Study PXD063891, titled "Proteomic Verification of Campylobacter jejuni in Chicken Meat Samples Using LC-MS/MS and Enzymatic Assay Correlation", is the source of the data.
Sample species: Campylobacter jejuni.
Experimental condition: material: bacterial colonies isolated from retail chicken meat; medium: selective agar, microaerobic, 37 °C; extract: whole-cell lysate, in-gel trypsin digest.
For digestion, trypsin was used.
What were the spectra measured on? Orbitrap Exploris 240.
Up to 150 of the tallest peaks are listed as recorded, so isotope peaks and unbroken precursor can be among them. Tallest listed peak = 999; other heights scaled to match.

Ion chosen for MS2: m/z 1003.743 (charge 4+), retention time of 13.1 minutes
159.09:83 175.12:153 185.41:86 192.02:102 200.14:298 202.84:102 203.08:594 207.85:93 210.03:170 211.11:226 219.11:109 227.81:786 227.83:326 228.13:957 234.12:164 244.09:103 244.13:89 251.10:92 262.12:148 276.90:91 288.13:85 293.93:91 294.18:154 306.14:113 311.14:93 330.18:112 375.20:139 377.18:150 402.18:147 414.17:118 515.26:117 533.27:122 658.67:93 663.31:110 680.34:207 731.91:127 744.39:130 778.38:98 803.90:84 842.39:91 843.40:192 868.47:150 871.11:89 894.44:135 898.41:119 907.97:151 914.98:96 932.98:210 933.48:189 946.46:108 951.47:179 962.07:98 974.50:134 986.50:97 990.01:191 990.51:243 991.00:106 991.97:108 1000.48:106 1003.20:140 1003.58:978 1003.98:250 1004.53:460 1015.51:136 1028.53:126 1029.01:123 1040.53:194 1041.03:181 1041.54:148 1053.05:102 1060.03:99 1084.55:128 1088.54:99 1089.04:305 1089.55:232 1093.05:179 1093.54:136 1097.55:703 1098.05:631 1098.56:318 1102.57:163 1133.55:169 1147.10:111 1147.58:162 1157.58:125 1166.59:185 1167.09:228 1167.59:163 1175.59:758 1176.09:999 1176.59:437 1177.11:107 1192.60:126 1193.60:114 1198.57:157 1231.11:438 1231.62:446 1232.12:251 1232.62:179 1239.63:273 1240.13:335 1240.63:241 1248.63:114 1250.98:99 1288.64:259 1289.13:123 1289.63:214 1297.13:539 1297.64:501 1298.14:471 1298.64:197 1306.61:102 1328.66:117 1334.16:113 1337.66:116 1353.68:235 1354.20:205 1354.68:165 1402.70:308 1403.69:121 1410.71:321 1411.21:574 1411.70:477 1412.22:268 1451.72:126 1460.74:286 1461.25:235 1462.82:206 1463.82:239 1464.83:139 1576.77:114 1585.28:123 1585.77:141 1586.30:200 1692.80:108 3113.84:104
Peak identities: 294.18 [y2] | 1462.82 [y12] | 731.91 [y12^2+] | 868.47 [y15^2+] | 932.98 [y16^2+] | 990.01 [y17^2+] | 1040.53 [y18^2+] | 1097.55 [y19^2+] | 1147.10 [y20^2+] | 1175.59 [y21^2+] | 1239.63 [y22^2+] | 1297.13 [y23^2+] | 1353.68 [y24^2+] | 1410.71 [y25^2+] | 1585.28 [y28^2+] | 228.13 [b2] | 375.20 [b3] | 533.27 [b5] | 680.34 [b6] | 843.40 [b7] | 1306.61 [b11] | 1088.54 [y19-H2O^2+] | 1089.04 [y19-NH3^2+] | 1166.59 [y21-H2O^2+] | 1231.11 [y22-NH3^2+] | 1288.64 [y23-NH3^2+] | 1451.72 [y26-NH3^2+] | 1576.77 [y28-NH3^2+] | 211.11 [b2-NH3] | 515.26 [b5-H2O] | 663.31 [b6-NH3] | 200.14 [a2] | 219.11 [internal AF] | 234.12 [internal NF-CO] | 244.09 [internal DQ] | 251.10 [internal YS] | 262.12 [internal NF] | 288.13 [internal FSA-H2O] | 306.14 [internal FSA] | 311.14 [internal FY] | 377.18 [internal YVN] | 414.17 [internal YSY] | 933.48 [y16^2+ iso1] | 990.51 [y17^2+ iso1] | 1041.03 [y18^2+ iso1] | 1041.54 [y18^2+ iso2] | 1089.55 [y19-NH3^2+ iso1] | 1098.05 [y19^2+ iso1] | 1098.56 [y19^2+ iso2] | 1167.09 [y21-H2O^2+ iso1] | 1167.59 [y21-H2O^2+ iso2] | 1176.09 [y21^2+ iso1] | 1176.59 [y21^2+ iso2] | 1231.62 [y22-NH3^2+ iso1] | 1232.12 [y22-NH3^2+ iso2] | 1232.62 [y22-NH3^2+ iso3] | 1240.13 [y22^2+ iso1] | 1240.63 [y22^2+ iso2] | 1297.64 [y23^2+ iso1] | 1298.14 [y23^2+ iso2] | 1298.64 [y23^2+ iso3] | 1354.20 [y24^2+ iso1] | 1411.21 [y25^2+ iso1] | 1411.70 [y25^2+ iso2] | 1463.82 [y12 iso1] | 1464.83 [y12 iso2] | 1585.77 [y28^2+ iso1]
Suggested sequence: LNFSAFYSYVNLDQGVNTNESADHSTVRLQALYKF (0.99)
Monoisotopic mass: 4010.9439 Da; Backbone bonds with an ion: 18 of 34; Source protein: Major outer membrane protein (porA, P80672); Location: 390-424; Taxon: Campylobacter jejuni